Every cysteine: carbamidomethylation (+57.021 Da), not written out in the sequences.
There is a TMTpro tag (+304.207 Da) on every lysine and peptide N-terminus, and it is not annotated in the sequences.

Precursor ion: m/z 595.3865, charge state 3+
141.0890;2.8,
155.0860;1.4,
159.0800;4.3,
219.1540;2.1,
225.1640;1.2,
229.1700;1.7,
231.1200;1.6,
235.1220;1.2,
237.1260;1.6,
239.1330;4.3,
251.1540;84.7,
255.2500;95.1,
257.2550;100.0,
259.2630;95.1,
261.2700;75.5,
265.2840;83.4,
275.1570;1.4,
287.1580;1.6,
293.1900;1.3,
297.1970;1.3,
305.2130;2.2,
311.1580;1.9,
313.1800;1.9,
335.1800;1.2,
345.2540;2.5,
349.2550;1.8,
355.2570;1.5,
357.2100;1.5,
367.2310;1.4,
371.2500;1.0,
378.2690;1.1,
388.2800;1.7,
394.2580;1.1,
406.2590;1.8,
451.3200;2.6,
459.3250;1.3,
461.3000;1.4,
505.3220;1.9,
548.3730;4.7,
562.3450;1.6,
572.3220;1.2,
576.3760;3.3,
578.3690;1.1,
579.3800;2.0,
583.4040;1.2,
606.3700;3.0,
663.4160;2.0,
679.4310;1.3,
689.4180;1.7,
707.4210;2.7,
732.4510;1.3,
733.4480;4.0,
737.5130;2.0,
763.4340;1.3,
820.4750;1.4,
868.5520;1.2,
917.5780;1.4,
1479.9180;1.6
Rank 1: TVTTPKPK
Reliability: 0.90
Runners-up: nothing close
Precursor error: -0.7 ppm | Intensity explained: 4% | Residues the ladder does not order: P5-K6
Fragment matches:
141.0890;2.8 ?,
155.0860;1.4 ?,
159.0800;4.3 ?,
219.1540;2.1 ?,
225.1640;1.2 ?,
229.1700;1.7 ?,
231.1200;1.6 ?,
235.1220;1.2 ?,
237.1260;1.6 ?,
239.1330;4.3 ?,
251.1540;84.7 ?,
255.2500;95.1 ?,
257.2550;100.0 ?,
259.2630;95.1 ?,
261.2700;75.5 ?,
265.2840;83.4 ?,
275.1570;1.4 ?,
287.1580;1.6 ?,
293.1900;1.3 ?,
297.1970;1.3 ?,
305.2130;2.2 cleaved tag,
311.1580;1.9 ?,
313.1800;1.9 ?,
335.1800;1.2 ?,
345.2540;2.5 ?,
349.2550;1.8 ?,
355.2570;1.5 ?,
357.2100;1.5 ?,
367.2310;1.4 ?,
371.2500;1.0 ?,
378.2690;1.1 a1,
388.2800;1.7 ?,
394.2580;1.1 ?,
406.2590;1.8 b1,
451.3200;2.6 y1,
459.3250;1.3 ?,
461.3000;1.4 ?,
505.3220;1.9 b2,
548.3730;4.7 y2,
562.3450;1.6 ?,
572.3220;1.2 ?,
576.3760;3.3 ?,
578.3690;1.1 a3,
579.3800;2.0 ?,
583.4040;1.2 ?,
606.3700;3.0 b3,
663.4160;2.0 ?,
679.4310;1.3 a4,
689.4180;1.7 b4-H2O,
707.4210;2.7 b4,
732.4510;1.3 ?,
733.4480;4.0 ?,
737.5130;2.0 ?,
763.4340;1.3 ?,
820.4750;1.4 ?,
868.5520;1.2 ?,
917.5780;1.4 ?,
1479.9180;1.6 ?

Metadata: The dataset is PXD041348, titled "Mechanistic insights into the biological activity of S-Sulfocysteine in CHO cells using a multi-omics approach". This one is from Cricetulus griseus. Conditions of this sample: run type: fraction series; strain: CHO-K1 GS; material: cells; extract: tryptic peptides, high pH reversed-phase fraction; fraction: fraction 4. The peptides result from digestion with trypsin. Run on timsTOF Pro.